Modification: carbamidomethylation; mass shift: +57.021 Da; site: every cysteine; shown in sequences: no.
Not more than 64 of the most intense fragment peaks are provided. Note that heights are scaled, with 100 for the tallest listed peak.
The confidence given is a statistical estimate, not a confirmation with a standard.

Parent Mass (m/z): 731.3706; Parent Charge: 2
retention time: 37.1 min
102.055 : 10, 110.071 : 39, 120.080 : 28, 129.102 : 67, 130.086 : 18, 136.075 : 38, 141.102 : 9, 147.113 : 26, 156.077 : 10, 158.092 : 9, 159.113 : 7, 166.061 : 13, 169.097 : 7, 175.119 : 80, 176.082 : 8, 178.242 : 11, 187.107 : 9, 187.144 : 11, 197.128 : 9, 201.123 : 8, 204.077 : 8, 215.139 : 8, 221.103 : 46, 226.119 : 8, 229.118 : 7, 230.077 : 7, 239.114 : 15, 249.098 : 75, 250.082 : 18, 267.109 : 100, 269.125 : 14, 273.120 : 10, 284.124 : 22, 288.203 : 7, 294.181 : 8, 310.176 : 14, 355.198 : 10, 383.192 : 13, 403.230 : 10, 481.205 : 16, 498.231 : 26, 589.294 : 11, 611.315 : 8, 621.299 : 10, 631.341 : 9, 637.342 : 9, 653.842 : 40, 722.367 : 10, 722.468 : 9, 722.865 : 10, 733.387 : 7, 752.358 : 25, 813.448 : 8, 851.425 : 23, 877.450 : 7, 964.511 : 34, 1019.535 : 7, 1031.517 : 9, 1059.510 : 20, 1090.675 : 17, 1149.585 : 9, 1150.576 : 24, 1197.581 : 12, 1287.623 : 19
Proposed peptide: (+26)-ERADIVYGEIDR (0.40)
Observed mass: 1460.727 Da
Labelled peaks: [(175.119, "y1"), (403.230, "y3"), (589.294, "y5"), (752.358, "y6"), (851.425, "y7"), (964.511, "y8"), (1150.576, "y10"), (653.842, "y11^2"), (498.231, "b4"), (611.315, "b5"), (1059.510, "b9"), (1287.623, "b11"), (158.092, "y1-17"), (273.120, "y2-17"), (481.205, "b4-17"), (1031.517, "a9"), (722.367, "precursor-18^2"), (722.865, "precursor-17^2"), (102.055, "E immonium"), (136.075, "Y immonium")]

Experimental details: The sample is from Prevotella intermedia ATCC 25611 = DSM 20706. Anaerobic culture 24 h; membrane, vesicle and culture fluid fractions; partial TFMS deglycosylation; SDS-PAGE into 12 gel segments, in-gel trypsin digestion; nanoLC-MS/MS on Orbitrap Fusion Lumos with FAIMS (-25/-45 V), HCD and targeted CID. The sample: strain: ATCC 25611; medium: brain-heart infusion and tryptic soy broth with hemin, vitamin K and cysteine; time: 24 h growth. The proteins underwent trypsin digestion. MS/MS acquired on Orbitrap Fusion Lumos.